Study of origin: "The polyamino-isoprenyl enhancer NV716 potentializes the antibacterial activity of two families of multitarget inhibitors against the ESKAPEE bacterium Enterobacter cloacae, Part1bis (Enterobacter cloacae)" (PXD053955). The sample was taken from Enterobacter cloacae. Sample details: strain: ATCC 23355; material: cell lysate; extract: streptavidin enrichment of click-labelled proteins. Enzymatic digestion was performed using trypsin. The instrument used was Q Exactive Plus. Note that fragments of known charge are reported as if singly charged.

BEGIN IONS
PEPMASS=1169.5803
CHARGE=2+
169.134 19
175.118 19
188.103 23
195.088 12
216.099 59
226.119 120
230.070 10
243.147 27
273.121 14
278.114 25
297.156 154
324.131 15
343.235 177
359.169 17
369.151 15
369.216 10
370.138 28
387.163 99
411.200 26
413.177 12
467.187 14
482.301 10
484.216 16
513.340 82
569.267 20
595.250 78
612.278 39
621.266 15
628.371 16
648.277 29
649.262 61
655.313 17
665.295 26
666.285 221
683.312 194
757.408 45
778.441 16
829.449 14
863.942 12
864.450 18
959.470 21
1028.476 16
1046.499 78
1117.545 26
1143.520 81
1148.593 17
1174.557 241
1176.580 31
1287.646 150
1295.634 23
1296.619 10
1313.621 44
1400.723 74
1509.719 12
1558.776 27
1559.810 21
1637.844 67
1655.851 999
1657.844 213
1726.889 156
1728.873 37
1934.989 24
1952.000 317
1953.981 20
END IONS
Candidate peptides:
1. NTGNPQAPGTLIGASSDEDGLPVK, 99%
Modifications: none
Molecular formula: C98H160N28O38
Calculated mass: 2337.1448 Da
Bonds covered: 16 of 23
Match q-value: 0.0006
Order not shown by the fragments: N1-T2, P8-T10, S16-D17, G20-L21, P22-K24
Fragment ions: {"1655.85": "y17", "1952.00": "y20", "1174.56": "y12", "666.29": "b7-NH3", "683.31": "b7", "343.24": "y3", "1726.89": "y18", "297.16": "int PQA", "1287.65": "y13", "226.12": "int PQ", "387.16": "b4", "513.34": "y5", "595.25": "b6-NH3", "1046.50": "y10", "1400.72": "y14", "1637.84": "y17-H2O", "216.10": "b2", "757.41": "y7", "612.28": "b6", "370.14": "b4-NH3", "411.20": "int NPQA", "1117.55": "y11", "665.30": "b7-H2O", "1934.99": "y20-NH3", "188.10": "a2", "959.47": "y9", "864.45": "y18^2 isotope", "359.17": "a4", "655.31": "a7", "484.22": "b5", "628.37": "y6", "369.15": "b4-H2O", "273.12": "b3", "467.19": "b5-NH3", "863.94": "y18^2", "482.30": "int PGTLI", "369.22": "int PGTL"}